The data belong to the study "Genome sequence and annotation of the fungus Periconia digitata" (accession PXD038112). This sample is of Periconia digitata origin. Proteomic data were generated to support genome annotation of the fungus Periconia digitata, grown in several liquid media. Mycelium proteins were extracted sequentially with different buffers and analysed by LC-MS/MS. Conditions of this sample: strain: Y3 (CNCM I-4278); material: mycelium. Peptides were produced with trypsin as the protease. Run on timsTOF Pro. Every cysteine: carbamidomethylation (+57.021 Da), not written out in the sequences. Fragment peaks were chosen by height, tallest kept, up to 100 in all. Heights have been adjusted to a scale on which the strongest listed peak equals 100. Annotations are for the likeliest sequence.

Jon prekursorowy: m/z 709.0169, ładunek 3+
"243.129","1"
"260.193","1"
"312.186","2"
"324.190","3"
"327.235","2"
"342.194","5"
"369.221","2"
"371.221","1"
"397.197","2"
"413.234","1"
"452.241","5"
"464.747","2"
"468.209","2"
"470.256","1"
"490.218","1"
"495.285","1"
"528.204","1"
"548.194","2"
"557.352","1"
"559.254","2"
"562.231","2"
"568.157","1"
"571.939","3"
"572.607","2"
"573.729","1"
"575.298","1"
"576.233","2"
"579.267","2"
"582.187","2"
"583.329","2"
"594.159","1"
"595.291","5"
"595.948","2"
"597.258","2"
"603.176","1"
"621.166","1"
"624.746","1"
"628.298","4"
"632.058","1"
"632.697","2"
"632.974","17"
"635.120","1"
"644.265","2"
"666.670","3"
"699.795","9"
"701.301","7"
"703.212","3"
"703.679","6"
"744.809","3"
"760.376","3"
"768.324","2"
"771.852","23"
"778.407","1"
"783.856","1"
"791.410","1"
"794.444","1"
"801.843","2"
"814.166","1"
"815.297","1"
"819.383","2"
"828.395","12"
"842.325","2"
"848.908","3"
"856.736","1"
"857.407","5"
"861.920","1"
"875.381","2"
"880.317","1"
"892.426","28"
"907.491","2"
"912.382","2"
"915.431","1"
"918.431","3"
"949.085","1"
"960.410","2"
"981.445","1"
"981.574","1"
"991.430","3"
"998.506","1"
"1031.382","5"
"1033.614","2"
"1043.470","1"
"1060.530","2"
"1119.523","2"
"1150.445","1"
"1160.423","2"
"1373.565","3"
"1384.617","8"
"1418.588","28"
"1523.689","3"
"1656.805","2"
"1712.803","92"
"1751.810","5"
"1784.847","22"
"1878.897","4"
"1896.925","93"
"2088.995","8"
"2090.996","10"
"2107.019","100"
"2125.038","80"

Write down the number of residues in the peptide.
Residue count: 19.

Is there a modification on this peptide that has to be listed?
Nope.

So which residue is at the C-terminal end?
Lysine (K)

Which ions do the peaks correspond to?
y2 +LK 260.19, y6 760.38, y10^2+ 628.30, y11 +E 1384.62, y13^2+ +TG 771.85, y14^2+ +L 828.40, y15 +G 1712.80, y16^2+ +A 892.43, y17 +L 1896.93, y18^2+ +V 998.51, b4 413.23, b5 +G 470.26, y7-18 857.41, y14-18^2+ 819.38, y17-18 1878.90, b3-18 324.19, b18-17^2+ 981.45, p 2125.04

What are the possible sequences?
EVLAGLTGEHKDDEDQQLK (0.99)

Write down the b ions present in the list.
b4 and b5.

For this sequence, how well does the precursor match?
The error is -2.2 ppm, given a calculated m/z of 709.0184.

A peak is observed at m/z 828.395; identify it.
m/z 828.395 is labelled y14^2+, which refers to the last 14 residues (LTGEHKDDEDQQLK), charge 2+.